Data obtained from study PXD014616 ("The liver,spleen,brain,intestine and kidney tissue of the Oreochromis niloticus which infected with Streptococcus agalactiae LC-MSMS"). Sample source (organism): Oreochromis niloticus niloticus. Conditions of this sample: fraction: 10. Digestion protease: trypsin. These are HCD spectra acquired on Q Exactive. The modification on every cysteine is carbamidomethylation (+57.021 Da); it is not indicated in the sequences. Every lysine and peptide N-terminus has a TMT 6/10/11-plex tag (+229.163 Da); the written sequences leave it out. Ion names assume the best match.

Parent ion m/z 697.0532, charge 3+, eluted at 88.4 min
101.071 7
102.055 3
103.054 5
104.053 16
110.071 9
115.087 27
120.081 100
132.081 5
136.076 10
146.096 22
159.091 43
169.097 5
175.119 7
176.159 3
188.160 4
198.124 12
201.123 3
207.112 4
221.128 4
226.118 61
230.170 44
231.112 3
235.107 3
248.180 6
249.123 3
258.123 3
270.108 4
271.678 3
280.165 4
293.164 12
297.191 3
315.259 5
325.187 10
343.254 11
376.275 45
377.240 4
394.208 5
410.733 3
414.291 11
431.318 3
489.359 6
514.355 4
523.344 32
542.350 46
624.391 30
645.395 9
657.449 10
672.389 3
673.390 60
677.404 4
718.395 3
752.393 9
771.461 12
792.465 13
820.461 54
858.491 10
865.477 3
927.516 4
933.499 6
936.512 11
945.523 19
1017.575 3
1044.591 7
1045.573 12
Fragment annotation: [(120.081, "imm(F)"), (226.118, "int(PQ)"), (673.390, "b4"), (820.461, "b5"), (542.350, "b3"), (376.275, "y1"), (230.170, "intact tag"), (523.344, "y2"), (624.391, "y3"), (945.523, "y6"), (104.053, "imm(M)"), (792.465, "a5"), (198.124, "int(PQ-CO)"), (771.461, "y4"), (1045.573, "b7"), (414.291, "b2"), (343.254, "b1"), (325.187, "int(PQV)"), (858.491, "y5"), (645.395, "a4"), (1044.591, "y7"), (101.071, "imm(Q)"), (315.259, "a1"), (514.355, "a3"), (207.112, "int(SF-CO)"), (927.516, "y6-H2O"), (221.128, "int(FT-CO)"), (231.112, "int(FT-H2O)"), (235.107, "int(SF)"), (249.123, "int(FT)"), (1017.575, "a7")]
Interpretation: LAQMFPQVSSFTFK (prob. 99%)
Modified residues: only the fixed ones
Backbone bonds with an ion: 12 of 13
From protein: MAC-inhibitory protein (LOC100705993, I3JKE2)
Observed mass: 2088.138 Da
Order not fixed by the main ion series: P6-Q7